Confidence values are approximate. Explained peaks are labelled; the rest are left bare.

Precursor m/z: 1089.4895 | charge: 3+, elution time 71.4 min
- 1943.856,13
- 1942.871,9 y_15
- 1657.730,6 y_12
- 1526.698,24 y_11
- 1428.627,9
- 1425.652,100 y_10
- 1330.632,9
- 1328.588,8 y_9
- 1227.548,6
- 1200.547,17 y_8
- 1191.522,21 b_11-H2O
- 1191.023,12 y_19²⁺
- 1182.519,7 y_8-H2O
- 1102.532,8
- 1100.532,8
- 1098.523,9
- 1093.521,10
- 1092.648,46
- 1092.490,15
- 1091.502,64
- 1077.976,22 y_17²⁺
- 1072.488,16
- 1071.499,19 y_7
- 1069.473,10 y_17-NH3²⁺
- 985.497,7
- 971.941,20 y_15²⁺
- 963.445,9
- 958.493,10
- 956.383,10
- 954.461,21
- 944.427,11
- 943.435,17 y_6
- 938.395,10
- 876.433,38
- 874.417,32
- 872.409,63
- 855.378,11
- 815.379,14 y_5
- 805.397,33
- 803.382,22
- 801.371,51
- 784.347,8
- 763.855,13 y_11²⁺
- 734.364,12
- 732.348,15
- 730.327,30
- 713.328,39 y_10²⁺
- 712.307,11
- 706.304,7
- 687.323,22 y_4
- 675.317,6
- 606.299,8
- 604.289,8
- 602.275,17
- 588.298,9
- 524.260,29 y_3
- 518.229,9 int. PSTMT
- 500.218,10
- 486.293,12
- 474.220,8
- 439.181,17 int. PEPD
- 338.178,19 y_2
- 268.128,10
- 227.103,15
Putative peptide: (+42.01)-STEQQQAAPEPDPSTMTPQEQQQYWYR (99%)
Modifications: acetylation on the N-terminus
Elemental formula: C140H204N38O51S
Calculated mass: 3265.4258 Da
Backbone bonds with an ion: 14 of 26
From protein: YLP motif-containing protein 1 (YLPM1, P49750)
Species: Homo sapiens

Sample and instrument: The sample comes from Homo sapiens. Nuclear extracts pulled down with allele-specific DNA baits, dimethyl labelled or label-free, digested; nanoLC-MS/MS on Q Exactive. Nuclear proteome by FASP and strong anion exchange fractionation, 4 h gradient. The digestion used trypsin. These are HCD spectra.